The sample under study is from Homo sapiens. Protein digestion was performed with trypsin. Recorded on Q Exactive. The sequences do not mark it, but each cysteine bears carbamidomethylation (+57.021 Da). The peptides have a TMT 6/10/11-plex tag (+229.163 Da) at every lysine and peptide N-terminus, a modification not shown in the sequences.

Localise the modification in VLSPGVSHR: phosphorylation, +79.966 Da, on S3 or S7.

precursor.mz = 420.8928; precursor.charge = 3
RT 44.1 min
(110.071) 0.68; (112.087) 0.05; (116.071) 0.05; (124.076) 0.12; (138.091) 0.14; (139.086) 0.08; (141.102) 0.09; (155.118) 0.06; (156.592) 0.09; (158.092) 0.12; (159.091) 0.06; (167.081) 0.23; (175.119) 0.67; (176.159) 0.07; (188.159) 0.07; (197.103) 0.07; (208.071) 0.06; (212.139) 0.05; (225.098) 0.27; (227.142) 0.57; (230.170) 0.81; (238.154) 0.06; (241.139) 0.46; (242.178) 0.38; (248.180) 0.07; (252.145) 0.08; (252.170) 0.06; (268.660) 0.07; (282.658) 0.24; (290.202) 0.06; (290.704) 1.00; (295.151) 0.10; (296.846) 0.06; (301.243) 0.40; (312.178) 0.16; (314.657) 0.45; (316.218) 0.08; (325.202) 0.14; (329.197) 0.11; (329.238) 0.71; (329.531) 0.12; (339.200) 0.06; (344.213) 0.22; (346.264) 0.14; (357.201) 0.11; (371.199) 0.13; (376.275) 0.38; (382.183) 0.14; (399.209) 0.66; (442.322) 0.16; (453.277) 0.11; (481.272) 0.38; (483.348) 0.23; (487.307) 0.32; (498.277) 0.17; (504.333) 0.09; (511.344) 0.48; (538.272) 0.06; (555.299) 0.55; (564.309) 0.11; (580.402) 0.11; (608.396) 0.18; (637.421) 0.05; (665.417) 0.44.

The evidence from y(3) at 399.209, y(4) at 498.277 and y(5) at 555.299 fits S3 and not S7. The peptide is VLS[Phospho]PGVSHR; the site is S3.

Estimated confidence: 0.99
Annotated peaks: H immonium = 110.071; R-NH3 immonium = 112.087; y(2)^2+ = 156.592; y(1)-NH3 = 158.092; y(1) = 175.119; tag ion = 230.170; y(2)-NH3 = 295.151; a(1) = 301.243; y(2) = 312.178; b(1) = 329.238; y(3)-NH3 = 382.183; y(3) = 399.209; b(2) = 442.322; y(4) = 498.277; b(3)-H3PO4 = 511.344; y(5)-NH3 = 538.272; y(5) = 555.299; b(4)-H3PO4 = 608.396; b(5)-H3PO4 = 665.417